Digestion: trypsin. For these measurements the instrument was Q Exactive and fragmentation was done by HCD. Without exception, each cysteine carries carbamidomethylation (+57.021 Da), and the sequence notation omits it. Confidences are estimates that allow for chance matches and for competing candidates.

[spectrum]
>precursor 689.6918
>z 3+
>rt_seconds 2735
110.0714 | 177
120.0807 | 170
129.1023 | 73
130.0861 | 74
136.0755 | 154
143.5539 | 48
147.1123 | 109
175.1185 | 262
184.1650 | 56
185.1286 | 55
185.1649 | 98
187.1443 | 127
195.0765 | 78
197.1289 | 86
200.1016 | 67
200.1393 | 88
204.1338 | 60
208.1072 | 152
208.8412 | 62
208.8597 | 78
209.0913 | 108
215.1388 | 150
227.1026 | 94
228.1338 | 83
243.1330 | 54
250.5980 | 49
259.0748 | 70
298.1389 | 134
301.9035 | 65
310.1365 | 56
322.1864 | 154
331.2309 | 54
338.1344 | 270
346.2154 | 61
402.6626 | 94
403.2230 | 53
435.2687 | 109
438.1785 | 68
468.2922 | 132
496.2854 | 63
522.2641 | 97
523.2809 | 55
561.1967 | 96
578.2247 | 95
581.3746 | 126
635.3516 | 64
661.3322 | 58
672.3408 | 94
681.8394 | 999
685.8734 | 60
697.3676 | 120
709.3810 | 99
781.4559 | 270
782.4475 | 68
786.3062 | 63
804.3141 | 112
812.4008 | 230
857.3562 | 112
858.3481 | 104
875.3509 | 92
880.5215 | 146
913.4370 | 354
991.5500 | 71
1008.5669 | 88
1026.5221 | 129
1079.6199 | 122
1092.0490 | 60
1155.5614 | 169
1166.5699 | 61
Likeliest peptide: QM(ox)SNTPEALAQVAELHALK
Confidence in the match: 99%
Could also be: none in contention
Precursor mass error: +3.3 ppm
Matched intensity: 31%
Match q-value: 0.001
Measured neutral mass: 2066.054 Da
Residues the ladder does not order: Q1-T5, P6-E7, A13-E14, A17-L18
Interpreted peaks: y7+ at 781.4559, H immonium at 110.0714, internal LHA at 322.1864, y8+ at 880.5215, internal PEA at 298.1389, y4+ at 468.2922, y5+ at 581.3746, y10+ at 1079.6199, b8-H2O+ at 857.3562, b7+ at 804.3141, y1+ at 147.1123, internal LHAL at 435.2687, b5-NH3+ at 561.1967, b5+ at 578.2247, b8+ at 875.3509, y9+ at 1008.5669, y1-NH3+ at 130.0861, y1-H2O+ at 129.1023, y9-NH3+ at 991.5500, b2-NH3+ at 259.0748, y9-NH3++ at 496.2854, b7-H2O+ at 786.3062, y3+ at 331.2309